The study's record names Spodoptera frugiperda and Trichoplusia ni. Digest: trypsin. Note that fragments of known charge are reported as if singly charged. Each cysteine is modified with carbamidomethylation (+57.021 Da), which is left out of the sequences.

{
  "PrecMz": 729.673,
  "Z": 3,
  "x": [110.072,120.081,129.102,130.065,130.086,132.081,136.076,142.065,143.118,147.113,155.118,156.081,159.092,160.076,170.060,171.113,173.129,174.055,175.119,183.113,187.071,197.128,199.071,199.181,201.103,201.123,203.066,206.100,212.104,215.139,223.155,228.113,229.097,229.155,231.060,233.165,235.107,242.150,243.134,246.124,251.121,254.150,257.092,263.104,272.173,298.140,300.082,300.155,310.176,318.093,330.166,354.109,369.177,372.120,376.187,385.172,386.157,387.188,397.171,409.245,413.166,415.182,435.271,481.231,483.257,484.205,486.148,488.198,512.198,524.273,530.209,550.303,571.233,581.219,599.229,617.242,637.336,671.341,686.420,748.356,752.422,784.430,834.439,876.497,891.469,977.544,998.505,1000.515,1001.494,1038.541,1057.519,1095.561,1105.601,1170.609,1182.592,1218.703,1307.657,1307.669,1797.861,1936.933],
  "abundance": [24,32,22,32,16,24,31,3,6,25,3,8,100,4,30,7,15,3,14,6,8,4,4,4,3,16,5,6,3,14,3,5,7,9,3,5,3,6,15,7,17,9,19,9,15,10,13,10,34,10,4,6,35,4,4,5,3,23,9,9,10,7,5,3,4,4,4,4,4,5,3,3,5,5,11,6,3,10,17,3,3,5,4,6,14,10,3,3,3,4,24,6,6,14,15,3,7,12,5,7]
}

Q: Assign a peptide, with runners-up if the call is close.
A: WSDGSM(ox)SLHLGSEIFDVYK
Estimated probability: 0.99

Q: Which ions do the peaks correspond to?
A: {"y1": 147.113, "y2": 310.176, "y3": 409.245, "y4": 524.273, "y5": 671.341, "y6": 784.430, "y9": 1057.519, "y10": 1170.609, "y11": 1307.657, "y1-H2O": 129.102, "y1-NH3": 130.086, "y18-CH4SO": 1936.933, "a2": 246.124, "SEI internal": 330.166, "IFD internal": 376.187, "LGSE internal": 387.188, "Imm-H": 110.072, "Imm-F": 120.081, "Imm-Y": 136.076, "Imm-W": 159.092}

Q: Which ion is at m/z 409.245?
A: m/z 409.245 is labelled y3, which refers to the last 3 residues (VYK), charge 1+.

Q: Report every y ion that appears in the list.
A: y1, y2, y3, y4, y5, y6, y9, y10 and y11.

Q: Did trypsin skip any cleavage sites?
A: No missed sites.